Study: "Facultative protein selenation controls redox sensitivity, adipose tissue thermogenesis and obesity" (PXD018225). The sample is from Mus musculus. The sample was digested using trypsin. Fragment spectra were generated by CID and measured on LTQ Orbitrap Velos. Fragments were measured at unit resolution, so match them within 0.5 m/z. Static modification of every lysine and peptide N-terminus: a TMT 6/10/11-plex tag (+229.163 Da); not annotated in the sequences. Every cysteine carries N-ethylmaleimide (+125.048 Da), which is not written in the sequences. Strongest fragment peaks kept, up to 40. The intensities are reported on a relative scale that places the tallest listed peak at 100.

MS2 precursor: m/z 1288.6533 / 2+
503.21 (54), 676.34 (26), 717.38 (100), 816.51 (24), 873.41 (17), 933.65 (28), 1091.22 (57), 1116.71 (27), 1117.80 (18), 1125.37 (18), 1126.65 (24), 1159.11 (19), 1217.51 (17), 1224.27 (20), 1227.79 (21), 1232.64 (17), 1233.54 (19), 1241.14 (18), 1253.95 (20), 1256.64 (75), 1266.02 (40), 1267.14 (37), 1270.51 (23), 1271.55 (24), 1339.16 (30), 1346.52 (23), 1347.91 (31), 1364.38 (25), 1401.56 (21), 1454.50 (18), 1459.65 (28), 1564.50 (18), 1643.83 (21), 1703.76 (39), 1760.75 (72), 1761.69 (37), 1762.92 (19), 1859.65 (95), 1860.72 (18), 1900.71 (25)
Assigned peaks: 676.34 is y5, 1232.64 is y10, 1346.52 is y11 +N, 1459.65 is y12 +L, 1703.76 is y14 +PF, 1760.75 is y15 +G, 1859.65 is y16 +V, 503.21 is b3 +GTD, 717.38 is b5 +VD, 816.51 is b6 +V, 873.41 is b7 +G, 1643.83 is b14, 1900.71 is b16 +QE, 1761.69 is y15 13C, 1860.72 is y16 13C
Interpretation: GTDVDVGPFLNSLVQEGEWER - fairly confident, 90%
Elemental formula: C111[13C]4H175N28[15N]O38; Calculated mass: 2575.2757 Da; Error: +6.3 ppm; Explained intensity: 47%; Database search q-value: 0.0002; Organism: Mus musculus